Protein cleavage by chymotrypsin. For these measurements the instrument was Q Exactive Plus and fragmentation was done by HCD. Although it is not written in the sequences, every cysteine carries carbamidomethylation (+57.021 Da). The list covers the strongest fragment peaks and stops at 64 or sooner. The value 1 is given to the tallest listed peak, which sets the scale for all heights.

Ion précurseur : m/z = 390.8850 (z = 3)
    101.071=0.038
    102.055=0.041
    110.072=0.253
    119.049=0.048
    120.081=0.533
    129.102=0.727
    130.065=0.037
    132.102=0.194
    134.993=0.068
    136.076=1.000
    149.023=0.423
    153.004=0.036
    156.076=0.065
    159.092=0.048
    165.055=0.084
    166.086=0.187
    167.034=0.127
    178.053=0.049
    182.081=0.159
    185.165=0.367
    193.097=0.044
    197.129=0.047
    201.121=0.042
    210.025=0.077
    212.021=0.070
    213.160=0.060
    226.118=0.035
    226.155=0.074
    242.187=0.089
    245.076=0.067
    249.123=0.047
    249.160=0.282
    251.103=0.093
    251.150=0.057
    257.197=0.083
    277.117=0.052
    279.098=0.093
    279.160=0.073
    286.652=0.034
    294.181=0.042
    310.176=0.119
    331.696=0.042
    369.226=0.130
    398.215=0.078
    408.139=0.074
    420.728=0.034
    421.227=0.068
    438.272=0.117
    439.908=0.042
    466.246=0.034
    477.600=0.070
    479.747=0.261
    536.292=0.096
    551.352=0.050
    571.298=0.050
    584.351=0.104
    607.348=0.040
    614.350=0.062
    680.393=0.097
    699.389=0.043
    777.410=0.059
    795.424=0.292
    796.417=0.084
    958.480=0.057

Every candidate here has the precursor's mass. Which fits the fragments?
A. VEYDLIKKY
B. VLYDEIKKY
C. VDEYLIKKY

It's B: VLYDEIKKY.

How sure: very high, 99%
Peak assignments:
  182.081 y1
  310.176 y2
  438.272 y3
  551.352 y4
  680.393 y5
  795.424 y6
  398.215 y6²⁺
  958.480 y7
  479.747 y7²⁺
  536.292 y8²⁺
  213.160 b2
  331.696 y5-H2O²⁺
  777.410 y6-H2O
  185.165 a2
  408.139 YDE internal
  102.055 E immonium
  136.076 Y immonium